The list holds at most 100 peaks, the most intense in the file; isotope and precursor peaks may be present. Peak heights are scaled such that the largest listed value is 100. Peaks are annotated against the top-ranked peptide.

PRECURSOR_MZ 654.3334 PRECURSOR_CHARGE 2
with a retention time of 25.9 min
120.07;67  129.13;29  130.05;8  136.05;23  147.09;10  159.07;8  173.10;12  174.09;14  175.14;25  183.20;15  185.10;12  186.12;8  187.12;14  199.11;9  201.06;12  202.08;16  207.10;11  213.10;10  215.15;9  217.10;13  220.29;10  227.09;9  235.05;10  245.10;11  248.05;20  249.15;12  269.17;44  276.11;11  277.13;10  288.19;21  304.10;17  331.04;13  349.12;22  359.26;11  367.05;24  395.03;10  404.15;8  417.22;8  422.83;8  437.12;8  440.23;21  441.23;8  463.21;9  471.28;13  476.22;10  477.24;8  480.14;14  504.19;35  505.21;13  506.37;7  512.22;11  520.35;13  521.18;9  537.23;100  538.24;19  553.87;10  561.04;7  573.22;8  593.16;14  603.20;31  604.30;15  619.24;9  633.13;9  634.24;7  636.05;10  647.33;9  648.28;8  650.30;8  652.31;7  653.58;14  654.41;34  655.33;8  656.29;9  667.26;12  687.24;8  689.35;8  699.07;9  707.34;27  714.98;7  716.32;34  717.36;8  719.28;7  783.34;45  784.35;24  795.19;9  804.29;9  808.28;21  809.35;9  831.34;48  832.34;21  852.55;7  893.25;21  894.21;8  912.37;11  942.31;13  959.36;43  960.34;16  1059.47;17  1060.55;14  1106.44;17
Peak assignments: 120.07: immonium F, 175.14: y1, 202.08: b2, 304.10: y2, 331.04: b3-H2O, 349.12: b3, 417.22: y3, 480.14: y8 2+, 504.19: y4, 505.21: y4 13C, 553.87: y9 2+, 603.20: y5, 604.30: y5 13C, 687.24: b6-H2O, 716.32: y6, 717.36: y6 13C, 804.29: b7, 831.34: y7, 832.34: y7 13C, 959.36: y8, 960.34: y8 13C, 1106.44: y9
Potential peptides:
1. NSFQDLVSLER	0.99
Monoisotopic mass: 1306.6517 Da
Mass error: +0.4 ppm
Matched intensity: 31%
Bond coverage: 9 of 10

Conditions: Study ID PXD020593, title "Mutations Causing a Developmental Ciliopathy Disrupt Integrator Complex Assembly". Species in the dataset: Drosophila melanogaster and Homo sapiens. Digestion: trypsin. MS used: Orbitrap Fusion. Fragments were measured at unit resolution, so match them within 0.5 m/z.